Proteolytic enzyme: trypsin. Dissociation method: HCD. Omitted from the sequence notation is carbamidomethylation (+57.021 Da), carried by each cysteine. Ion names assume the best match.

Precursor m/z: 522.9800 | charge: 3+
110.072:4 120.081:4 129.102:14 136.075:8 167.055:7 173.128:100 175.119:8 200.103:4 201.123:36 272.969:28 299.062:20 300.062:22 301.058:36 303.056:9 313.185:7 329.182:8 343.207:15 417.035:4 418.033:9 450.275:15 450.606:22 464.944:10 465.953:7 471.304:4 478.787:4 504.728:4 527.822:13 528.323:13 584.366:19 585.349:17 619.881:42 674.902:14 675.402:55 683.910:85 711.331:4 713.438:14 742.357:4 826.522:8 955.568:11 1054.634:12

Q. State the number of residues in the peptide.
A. Residues: 14.

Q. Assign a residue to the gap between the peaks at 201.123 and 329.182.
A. The difference is 128.059, which corresponds to glutamine (Q), residue mass 128.059.

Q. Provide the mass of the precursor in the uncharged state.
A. That works out to 1565.918 Da: (m/z − 1.00728) × 3.

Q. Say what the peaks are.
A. 175.119 -> y1 +R, 343.207 -> y3 +PA, 471.304 -> y4 +K, 585.349 -> y5 +N, 713.438 -> y6 +K, 826.522 -> y7 +L, 955.568 -> y8 +E, 1054.634 -> y9 +V, 527.822 -> y9^2, 584.366 -> y10^2 +I, 619.881 -> y11^2 +A, 683.910 -> y12^2 +Q, 201.123 -> b2 +TV, 329.182 -> b3 +Q, 674.902 -> y12-18^2, 675.402 -> y12-17^2, 173.128 -> a2, 200.103 -> int. QA, 313.185 -> int. QAI, 528.323 -> y9^2 isotope

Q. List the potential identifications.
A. TVQAIVELKNKPAR
Estimated confidence: 99%

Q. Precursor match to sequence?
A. Calculation gives m/z 522.9824, hence an error of -4.6 ppm.